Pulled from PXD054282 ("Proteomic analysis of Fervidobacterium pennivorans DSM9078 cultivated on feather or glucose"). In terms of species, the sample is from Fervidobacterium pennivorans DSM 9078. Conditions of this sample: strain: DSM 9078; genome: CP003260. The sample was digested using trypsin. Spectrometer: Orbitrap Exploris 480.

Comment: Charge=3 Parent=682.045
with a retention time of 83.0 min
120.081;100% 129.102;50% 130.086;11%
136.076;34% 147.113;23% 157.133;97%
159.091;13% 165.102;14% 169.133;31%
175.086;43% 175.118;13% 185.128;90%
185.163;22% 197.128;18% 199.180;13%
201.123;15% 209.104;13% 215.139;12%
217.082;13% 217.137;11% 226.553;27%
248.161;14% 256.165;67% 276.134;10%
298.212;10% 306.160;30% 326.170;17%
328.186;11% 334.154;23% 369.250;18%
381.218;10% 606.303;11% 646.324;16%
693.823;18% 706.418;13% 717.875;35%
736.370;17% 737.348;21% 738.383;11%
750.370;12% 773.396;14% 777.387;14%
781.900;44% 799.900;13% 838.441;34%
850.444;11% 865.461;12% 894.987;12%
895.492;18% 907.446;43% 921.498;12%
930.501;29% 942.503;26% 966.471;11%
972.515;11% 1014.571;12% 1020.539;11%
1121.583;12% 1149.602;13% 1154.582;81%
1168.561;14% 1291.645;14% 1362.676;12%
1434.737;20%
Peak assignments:
- immonium F, 120.081
- y1-H2O, 129.102
- y1-NH3, 130.086
- immonium Y, 136.076
- y1, 147.113
- a2, 157.133
- b2, 185.128
- int LT-H2O, 197.128
- int IS, 201.123
- int AH, 209.104
- int LT, 215.139
- y2, 248.161
- b3, 256.165
- int LAL, 298.212
- b4, 369.250
- y10++, 646.324
- y12++, 738.383
- y13++, 781.900
- y14++, 838.441
- y15++, 894.987
- y15++ isotope, 895.492
- y16-H2O++, 921.498
- y16++, 930.501
- y7, 942.503
- y9, 1154.582
- y10, 1291.645
- y11, 1362.676
Putative peptide: ALALISIAHPDFRDYLTK
P(correct): 0.99
Alternatives: -
Modifications: none | Calculated mass: 2043.1153 Da | Share of listed intensity explained: 58% | Cleavages seen: 11 of 17 | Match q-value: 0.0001 | From protein: Acetyl-CoA hydrolase (Ferpe_0634, H9UB70) | Protein positions: 402-419 | Species: Fervidobacterium pennivorans